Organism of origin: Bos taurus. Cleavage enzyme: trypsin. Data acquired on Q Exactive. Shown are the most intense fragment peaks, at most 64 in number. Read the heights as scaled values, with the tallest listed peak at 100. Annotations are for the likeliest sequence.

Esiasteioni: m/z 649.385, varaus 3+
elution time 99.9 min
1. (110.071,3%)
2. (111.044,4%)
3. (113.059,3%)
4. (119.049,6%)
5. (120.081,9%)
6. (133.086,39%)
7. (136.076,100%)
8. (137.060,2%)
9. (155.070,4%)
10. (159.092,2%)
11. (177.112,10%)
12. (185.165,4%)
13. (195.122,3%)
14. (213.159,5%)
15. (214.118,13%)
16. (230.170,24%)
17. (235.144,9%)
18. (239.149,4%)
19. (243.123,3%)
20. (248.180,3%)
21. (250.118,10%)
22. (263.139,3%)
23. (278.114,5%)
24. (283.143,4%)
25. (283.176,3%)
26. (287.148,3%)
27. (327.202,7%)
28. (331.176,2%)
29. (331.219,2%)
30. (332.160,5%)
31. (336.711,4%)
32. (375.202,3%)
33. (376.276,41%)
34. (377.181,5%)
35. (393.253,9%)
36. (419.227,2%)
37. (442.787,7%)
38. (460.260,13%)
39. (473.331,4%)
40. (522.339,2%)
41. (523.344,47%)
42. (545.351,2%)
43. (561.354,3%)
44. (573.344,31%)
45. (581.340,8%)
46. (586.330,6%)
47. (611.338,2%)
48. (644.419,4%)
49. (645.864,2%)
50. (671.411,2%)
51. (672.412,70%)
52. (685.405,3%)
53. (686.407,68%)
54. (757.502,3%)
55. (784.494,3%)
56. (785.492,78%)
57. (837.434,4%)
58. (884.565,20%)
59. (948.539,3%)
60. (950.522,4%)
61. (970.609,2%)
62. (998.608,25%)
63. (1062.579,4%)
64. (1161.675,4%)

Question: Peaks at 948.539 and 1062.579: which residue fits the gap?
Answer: The distance between the peaks is 114.040, which fits the residue mass of asparagine (N), 114.043.

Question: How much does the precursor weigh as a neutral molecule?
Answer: Neutral mass = 3 × (m/z − 1.00728) = 1945.133 Da.

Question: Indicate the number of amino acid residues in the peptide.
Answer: Its length is 12 residues.

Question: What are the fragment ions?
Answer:
y_1 +K[+229.1629] 376.276
y_2 +F 523.344
y_3 +Y 686.407
y_5 +YV 948.539
y_6 +N 1062.579
b_1 +[+229.1629]-T 331.219
b_2 +E 460.260
b_3 +L 573.344
b_4 +V 672.412
b_5 +L 785.492
b_6 +V 884.565
b_7 +N 998.608
b_8 +Y 1161.675
a_3 545.351
a_4 644.419
a_5 757.502
a_7 970.609
internal LV-CO 185.165
internal LV 213.159
internal VN 214.118
internal YV-CO 235.144
internal NY-CO 250.118
internal YV 263.139
internal NY 278.114
internal LVN 327.202
internal VNY 377.181
immonium F 120.081
immonium Y 136.076
intact tag 230.170

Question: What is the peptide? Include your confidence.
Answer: [+229.1629]-TELVLVNYVYFK[+229.1629], probability 0.99

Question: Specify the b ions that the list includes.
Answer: b1, b2, b3, b4, b5, b6, b7 and b8.

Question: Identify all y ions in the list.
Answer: y1, y2, y3, y5 and y6.

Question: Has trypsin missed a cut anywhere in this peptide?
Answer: No site was missed.